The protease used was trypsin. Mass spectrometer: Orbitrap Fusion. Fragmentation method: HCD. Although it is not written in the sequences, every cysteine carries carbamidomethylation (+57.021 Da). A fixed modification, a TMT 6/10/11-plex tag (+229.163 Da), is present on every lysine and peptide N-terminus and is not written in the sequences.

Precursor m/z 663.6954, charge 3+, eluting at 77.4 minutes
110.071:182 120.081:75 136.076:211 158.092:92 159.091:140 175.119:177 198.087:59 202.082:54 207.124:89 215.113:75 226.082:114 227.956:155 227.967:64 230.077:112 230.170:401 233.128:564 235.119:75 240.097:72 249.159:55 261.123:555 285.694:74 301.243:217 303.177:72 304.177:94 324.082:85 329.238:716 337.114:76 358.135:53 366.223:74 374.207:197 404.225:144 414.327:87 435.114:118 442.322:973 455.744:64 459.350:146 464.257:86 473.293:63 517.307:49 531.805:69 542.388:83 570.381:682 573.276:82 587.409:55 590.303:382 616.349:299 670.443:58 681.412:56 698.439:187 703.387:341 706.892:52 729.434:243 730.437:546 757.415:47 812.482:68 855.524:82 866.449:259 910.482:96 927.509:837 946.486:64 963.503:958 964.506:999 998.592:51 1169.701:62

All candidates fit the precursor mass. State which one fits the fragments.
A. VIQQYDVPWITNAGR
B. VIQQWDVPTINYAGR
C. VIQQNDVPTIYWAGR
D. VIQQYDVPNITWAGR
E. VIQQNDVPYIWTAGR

E: VIQQNDVPYIWTAGR. Matched b and y ions: 6 for A, 6 for B, 10 for C, 8 for D and 13 for E.

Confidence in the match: 99%
Annotated peaks: 175.119 is y1; 303.177 is y3; 404.225 is y4; 590.303 is y5; 703.387 is y6; 866.449 is y7; 963.503 is y8; 329.238 is b1; 442.322 is b2; 570.381 is b3; 698.439 is b4; 812.482 is b5; 927.509 is b6; 158.092 is y1-NH3; 215.113 is y2-NH3; 573.276 is y5-NH3; 946.486 is y8-NH3; 681.412 is b4-NH3; 910.482 is b6-NH3; 301.243 is a1; 414.327 is a2; 542.388 is a3; 670.443 is a4; 202.082 is internal-ND-CO; 230.077 is internal-ND; 233.128 is internal-PY-CO; 261.123 is internal-PY; 358.135 is internal-QND; 374.207 is internal-PYI; 136.076 is imm(Y); 159.091 is imm(W); 230.170 is whole tag; 964.506 is y8 M+1